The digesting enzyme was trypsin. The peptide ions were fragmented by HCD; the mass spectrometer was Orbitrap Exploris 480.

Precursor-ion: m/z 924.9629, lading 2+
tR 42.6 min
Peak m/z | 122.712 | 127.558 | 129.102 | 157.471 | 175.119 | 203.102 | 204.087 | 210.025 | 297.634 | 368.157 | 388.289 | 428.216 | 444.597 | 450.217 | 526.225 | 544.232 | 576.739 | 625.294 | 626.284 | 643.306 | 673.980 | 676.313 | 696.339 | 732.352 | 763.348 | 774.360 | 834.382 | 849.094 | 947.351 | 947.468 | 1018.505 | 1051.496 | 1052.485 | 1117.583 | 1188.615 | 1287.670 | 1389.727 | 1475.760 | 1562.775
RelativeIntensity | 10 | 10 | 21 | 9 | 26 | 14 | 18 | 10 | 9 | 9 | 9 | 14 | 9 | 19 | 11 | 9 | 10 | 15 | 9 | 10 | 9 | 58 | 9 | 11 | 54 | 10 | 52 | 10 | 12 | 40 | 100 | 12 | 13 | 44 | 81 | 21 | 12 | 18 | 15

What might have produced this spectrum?
ASQSSTVAVALASPESESK (firm, 99%)

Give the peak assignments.
  450.217 y4
  676.313 y6
  763.348 y7
  834.382 y8
  947.468 y9
  1018.505 y10
  1117.583 y11
  1188.615 y12
  1287.670 y13
  1475.760 y15
  1562.775 y16
  732.352 b8
  129.102 y1-H2O
  544.232 b6-H2O
  643.306 b7-H2O

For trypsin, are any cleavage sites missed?
There are none.

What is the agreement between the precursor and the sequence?
theoretical_mz=924.9629; error=0.0 ppm.